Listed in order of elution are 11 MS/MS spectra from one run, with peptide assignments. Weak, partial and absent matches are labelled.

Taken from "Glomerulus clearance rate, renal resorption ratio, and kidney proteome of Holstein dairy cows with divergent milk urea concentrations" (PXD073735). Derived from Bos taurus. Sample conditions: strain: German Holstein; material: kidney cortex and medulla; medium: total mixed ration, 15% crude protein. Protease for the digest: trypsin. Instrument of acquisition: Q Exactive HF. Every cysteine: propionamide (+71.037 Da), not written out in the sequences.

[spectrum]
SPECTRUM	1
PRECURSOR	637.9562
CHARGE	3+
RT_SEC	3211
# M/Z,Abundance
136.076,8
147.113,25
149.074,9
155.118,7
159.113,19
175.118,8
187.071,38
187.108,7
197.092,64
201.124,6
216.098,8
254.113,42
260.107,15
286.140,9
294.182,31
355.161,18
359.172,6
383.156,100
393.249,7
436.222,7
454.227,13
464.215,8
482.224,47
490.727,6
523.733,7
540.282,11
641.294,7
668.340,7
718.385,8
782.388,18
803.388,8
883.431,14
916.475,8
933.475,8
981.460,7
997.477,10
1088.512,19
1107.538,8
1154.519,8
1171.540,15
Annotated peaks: [(147.113, "y1 +K"), (294.182, "y2 +F"), (393.249, "y3 +V"), (540.282, "y4 +M[Oxidation]"), (668.340, "y5 +Q"), (782.388, "y6 +N"), (883.431, "y7 +T"), (997.477, "y8 +N"), (1171.540, "y10 +SS"), (197.092, "b2 +VN[Ammonia-loss]"), (254.113, "b3 +G"), (383.156, "b4 +E"), (482.224, "b5 +V"), (718.385, "y6-CH4SO"), (933.475, "y8-CH4SO"), (490.727, "y8-NH3++"), (1107.538, "y10-CH4SO"), (1154.519, "y10-NH3"), (641.294, "y11-H2O++"), (464.215, "b5-H2O"), (355.161, "a4"), (454.227, "a5"), (187.071, "int GE"), (216.098, "int QS"), (260.107, "int MQ"), (286.140, "int GEV"), (359.172, "int VMQ")]
Best match: VN[Ammonia-loss]GEVMQSSNTNQM[Oxidation]VFK - fair

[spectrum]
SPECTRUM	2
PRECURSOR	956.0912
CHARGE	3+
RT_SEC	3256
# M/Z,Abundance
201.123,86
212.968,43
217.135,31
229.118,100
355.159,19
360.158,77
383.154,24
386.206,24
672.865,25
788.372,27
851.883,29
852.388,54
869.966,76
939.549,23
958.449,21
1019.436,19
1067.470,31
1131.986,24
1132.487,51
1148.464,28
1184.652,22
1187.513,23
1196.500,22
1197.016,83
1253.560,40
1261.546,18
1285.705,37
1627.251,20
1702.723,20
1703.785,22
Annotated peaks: [(1019.436, "y8"), (1148.464, "y9 +E"), (1261.546, "y10 +I"), (851.883, "y14++"), (1067.470, "y18++"), (1131.986, "y19++ +E"), (1196.500, "y20++ +E"), (229.118, "b2 +DL"), (360.158, "b3 +M"), (386.206, "y3-H2O"), (1187.513, "y20-H2O++"), (201.123, "a2"), (852.388, "y14++ iso1"), (1132.487, "y19++ iso1")]
Best match: DLMLEESDQTPTDKIENEEQDEQK selected as M+2 - good

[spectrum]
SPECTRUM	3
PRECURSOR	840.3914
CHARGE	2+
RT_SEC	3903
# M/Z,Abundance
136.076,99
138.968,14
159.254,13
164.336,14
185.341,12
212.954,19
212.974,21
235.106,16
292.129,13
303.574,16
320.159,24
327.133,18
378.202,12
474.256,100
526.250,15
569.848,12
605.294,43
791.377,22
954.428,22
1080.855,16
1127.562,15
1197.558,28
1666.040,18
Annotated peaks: [(474.256, "y4"), (605.294, "y5 +M"), (791.377, "y6 +W"), (954.428, "y7 +Y"), (1197.558, "y10 +ATA"), (320.159, "b3 +GVY"), (235.106, "int YA"), (327.133, "int YY"), (136.076, "Imm-Y")]
Best match: GVYYATAYWMPTEK - good

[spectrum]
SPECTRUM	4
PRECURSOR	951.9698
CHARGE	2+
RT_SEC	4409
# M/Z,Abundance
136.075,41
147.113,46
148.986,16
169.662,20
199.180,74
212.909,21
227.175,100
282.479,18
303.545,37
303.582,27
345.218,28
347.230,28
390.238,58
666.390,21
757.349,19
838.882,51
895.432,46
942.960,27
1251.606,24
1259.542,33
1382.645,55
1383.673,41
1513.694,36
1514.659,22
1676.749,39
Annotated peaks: [(147.113, "y1 +K"), (347.230, "y3 +TV"), (1251.606, "y11"), (1382.645, "y12 +M"), (1513.694, "y13 +M"), (757.349, "y13++"), (1676.749, "y14 +Y"), (838.882, "y14++"), (895.432, "y15++ +L"), (227.175, "b2 +IL"), (390.238, "b3 +Y"), (1259.542, "b10"), (199.180, "a2"), (942.960, "p-H2O++"), (136.075, "Imm-Y")]
Best match: ILYMMDEINNPSLTVK + a sodium ion in place of a proton (+21.982 Da) (site open) - good

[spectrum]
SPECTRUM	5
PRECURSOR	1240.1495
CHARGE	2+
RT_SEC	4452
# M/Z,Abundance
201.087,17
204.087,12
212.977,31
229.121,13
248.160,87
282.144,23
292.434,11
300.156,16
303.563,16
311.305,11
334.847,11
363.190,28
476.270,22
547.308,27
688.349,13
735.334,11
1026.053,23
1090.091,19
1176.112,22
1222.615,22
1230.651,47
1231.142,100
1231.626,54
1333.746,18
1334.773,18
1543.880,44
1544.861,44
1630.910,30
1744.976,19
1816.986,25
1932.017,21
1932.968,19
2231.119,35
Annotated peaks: [(248.160, "y2 +TK"), (363.190, "y3 +D"), (476.270, "y4 +L"), (547.308, "y5 +A"), (1333.746, "y12"), (1543.880, "y14 +PL"), (1630.910, "y15 +S"), (1744.976, "y16 +N"), (1090.091, "y20++"), (201.087, "b2 +EA"), (300.156, "b3 +V"), (1932.017, "b18"), (2231.119, "b21 +ALD"), (282.144, "b3-H2O"), (1230.651, "p-H2O++"), (1231.142, "p-NH3++")]
Best match: EAVESFANSPLSYRPVAIALDTK selected as M+1 - fair; alternatively EAVESFAN[Deamidated]SPLSYRPVAIALDTK - speculative

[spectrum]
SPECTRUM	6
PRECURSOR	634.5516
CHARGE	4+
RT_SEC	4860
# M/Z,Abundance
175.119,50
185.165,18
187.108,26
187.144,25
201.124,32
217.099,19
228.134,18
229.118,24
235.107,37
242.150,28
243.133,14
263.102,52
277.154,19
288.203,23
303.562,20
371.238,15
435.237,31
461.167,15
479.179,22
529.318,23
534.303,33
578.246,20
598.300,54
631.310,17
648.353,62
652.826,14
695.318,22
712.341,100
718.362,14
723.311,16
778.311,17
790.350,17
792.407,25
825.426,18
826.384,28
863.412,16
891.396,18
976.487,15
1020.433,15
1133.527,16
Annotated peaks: [(175.119, "y1 +R"), (288.203, "y2 +I"), (435.237, "y3 +M[Oxidation]"), (598.300, "y4 +Y"), (712.341, "y5 +N"), (825.426, "y6 +L"), (652.826, "y11++"), (263.102, "b2 +FD"), (479.179, "b4 +TD"), (578.246, "b5 +V"), (371.238, "y3-CH4SO"), (534.303, "y4-CH4SO"), (695.318, "y5-NH3"), (461.167, "b4-H2O"), (235.107, "a2"), (201.124, "int VE-CO"), (228.134, "int LN"), (229.118, "int VE"), (243.133, "int EL")]
Best match: FDTDVELTYFHN[Deamidated]GGILNYM[Oxidation]IR - good

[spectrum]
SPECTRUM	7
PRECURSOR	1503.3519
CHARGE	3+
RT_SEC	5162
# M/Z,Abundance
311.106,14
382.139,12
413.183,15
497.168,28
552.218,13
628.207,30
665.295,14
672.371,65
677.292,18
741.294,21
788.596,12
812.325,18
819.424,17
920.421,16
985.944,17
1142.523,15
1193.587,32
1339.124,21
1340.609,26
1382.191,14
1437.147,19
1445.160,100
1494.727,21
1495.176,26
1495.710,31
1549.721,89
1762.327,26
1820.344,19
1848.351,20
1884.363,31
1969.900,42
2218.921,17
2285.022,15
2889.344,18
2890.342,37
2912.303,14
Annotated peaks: [(672.371, "y5"), (819.424, "y6 +F"), (1193.587, "y9 +WST"), (1549.721, "y13"), (1969.900, "y16 +PWH"), (1142.523, "y19++ +GQE"), (1339.124, "y22++ +FFV"), (2889.344, "y24 +PD"), (1445.160, "y24++"), (1762.327, "y30++"), (1848.351, "y32++ +GN[Deamidated]"), (311.106, "b2 +YM[Oxidation]"), (382.139, "b3 +A"), (497.168, "b4 +D"), (628.207, "b5 +M"), (741.294, "b6 +I"), (812.325, "b7 +A"), (677.292, "b6-CH4SO"), (413.183, "int EPW"), (2890.342, "y24 iso1")]
Best match: YM[Oxidation]ADMIAGN[Deamidated]GYTTIVPDFFVGQEPWHPSGDWSTFPEWLK selected as M+1 - good

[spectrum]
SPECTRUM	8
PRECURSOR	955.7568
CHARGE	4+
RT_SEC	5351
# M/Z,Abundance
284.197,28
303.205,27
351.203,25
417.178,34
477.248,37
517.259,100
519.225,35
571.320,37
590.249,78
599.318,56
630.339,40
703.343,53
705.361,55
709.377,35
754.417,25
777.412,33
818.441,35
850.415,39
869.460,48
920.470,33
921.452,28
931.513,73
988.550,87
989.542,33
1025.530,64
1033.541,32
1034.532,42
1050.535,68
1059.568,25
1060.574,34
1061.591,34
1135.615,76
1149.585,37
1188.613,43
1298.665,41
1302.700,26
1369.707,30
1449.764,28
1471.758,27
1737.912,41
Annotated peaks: [(303.205, "y3 +GVK"), (477.248, "y4 +C"), (705.361, "y6 +DI"), (818.441, "y7 +L"), (931.513, "y8 +L"), (988.550, "y9 +G"), (1135.615, "y10 +F"), (1298.665, "y11 +Y"), (1369.707, "y12 +A"), (1737.912, "y16"), (869.460, "y16++"), (284.197, "b3 +VLA"), (599.318, "b5 +EW"), (1025.530, "b9"), (571.320, "a5")]
Best match: VLAEWPDTLPLSLALGTVGM[Oxidation]PGLTAYFGLLDICGVK selected as M+2 - good

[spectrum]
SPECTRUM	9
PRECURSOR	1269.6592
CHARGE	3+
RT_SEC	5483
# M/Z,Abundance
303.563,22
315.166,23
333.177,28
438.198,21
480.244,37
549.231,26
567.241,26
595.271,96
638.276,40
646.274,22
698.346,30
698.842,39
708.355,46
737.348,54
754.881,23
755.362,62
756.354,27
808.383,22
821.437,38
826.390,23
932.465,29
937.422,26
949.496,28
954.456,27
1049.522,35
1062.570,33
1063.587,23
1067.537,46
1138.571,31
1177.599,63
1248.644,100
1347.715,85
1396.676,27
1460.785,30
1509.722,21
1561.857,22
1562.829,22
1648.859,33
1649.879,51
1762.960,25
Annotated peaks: [(333.177, "y3 +EGK"), (480.244, "y4 +F"), (595.271, "y5 +D"), (708.355, "y6 +I"), (821.437, "y7 +L"), (949.496, "y8 +Q"), (1062.570, "y9 +L"), (1177.599, "y10 +D"), (1248.644, "y11 +A"), (1347.715, "y12 +V"), (1460.785, "y13 +L"), (1561.857, "y14 +T"), (1648.859, "y15 +S"), (755.362, "b7"), (826.390, "b8 +A"), (954.456, "b9 +Q"), (1067.537, "b10 +L"), (1138.571, "b11 +A"), (315.166, "y3-H2O"), (932.465, "y8-NH3"), (438.198, "b4-H2O"), (567.241, "b5-H2O"), (638.276, "b6-H2O"), (737.348, "b7-H2O"), (808.383, "b8-H2O"), (937.422, "b9-NH3"), (1049.522, "b10-H2O")]
Best match: EPQTEAVAQLAQELYNSGLLSTLVADLQLIDFEGK selected as M+3 - good; alternatively EPQTEAVAQLAQELYN[Deamidated]SGLLSTLVADLQLIDFEGK selected as M+2 - speculative

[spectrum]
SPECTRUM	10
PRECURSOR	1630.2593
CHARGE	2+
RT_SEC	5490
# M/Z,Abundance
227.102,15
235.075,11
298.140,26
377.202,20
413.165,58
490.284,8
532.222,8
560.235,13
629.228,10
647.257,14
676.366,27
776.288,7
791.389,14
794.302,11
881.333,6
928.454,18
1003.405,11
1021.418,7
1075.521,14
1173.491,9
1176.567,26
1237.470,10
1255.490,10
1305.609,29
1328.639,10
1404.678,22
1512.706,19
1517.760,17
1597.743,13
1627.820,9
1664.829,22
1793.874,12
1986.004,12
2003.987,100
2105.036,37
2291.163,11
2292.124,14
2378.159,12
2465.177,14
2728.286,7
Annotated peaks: [(377.202, "y3 +TEK"), (490.284, "y4 +I"), (676.366, "y5 +W"), (791.389, "y6 +D"), (928.454, "y7 +H"), (1075.521, "y8 +F"), (1176.567, "y9 +T"), (1305.609, "y10 +E"), (1404.678, "y11 +V"), (1517.760, "y12 +L"), (1664.829, "y13 +F"), (1793.874, "y14 +E"), (2105.036, "y17 +TPL"), (2378.159, "y19 +SW"), (2465.177, "y20 +S"), (1512.706, "y25++"), (235.075, "b2 +SM[Oxidation]"), (794.302, "b7"), (881.333, "b8 +S"), (1255.490, "b11 +SWT"), (1986.004, "y16-H2O"), (629.228, "b6-H2O"), (776.288, "b7-H2O"), (1237.470, "b11-H2O"), (1597.743, "p-CH4SO++"), (227.102, "int PE"), (298.140, "int PEA"), (413.165, "int PEAD"), (560.235, "int PEADF")]
Best match: SM[Oxidation]PEADFSSWTPLEFLVETFHDWITEK selected as M+1 - firm

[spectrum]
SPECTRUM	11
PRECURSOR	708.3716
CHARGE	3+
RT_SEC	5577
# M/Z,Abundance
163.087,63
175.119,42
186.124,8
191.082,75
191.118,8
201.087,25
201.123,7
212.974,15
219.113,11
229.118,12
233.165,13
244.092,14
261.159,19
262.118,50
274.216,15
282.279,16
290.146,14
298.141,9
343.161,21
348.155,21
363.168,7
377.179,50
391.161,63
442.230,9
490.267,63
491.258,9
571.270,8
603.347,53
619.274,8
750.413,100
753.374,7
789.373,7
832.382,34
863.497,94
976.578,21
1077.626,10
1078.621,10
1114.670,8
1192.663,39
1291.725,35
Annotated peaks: [(175.119, "y1 +R"), (290.146, "y2 +D"), (377.179, "y3 +S"), (490.267, "y4 +L"), (603.347, "y5 +L"), (750.413, "y6 +F"), (863.497, "y7 +L"), (976.578, "y8 +I"), (1077.626, "y9 +T"), (1192.663, "y10 +D"), (1291.725, "y11 +V"), (191.082, "b1 +[Carbamyl]-F"), (262.118, "b2 +A"), (391.161, "b3 +E"), (619.274, "b5 +VE"), (832.382, "b7 +NV"), (163.087, "a1"), (363.168, "a3"), (201.087, "int AE"), (201.123, "int LS"), (229.118, "int EV"), (233.165, "int LF-CO"), (244.092, "int EN"), (261.159, "int LF"), (343.161, "int VEN"), (442.230, "int VENV"), (1078.621, "y9 iso1")]
Best match: [Carbamyl]-FAEVENVVDTILFLLSDR - good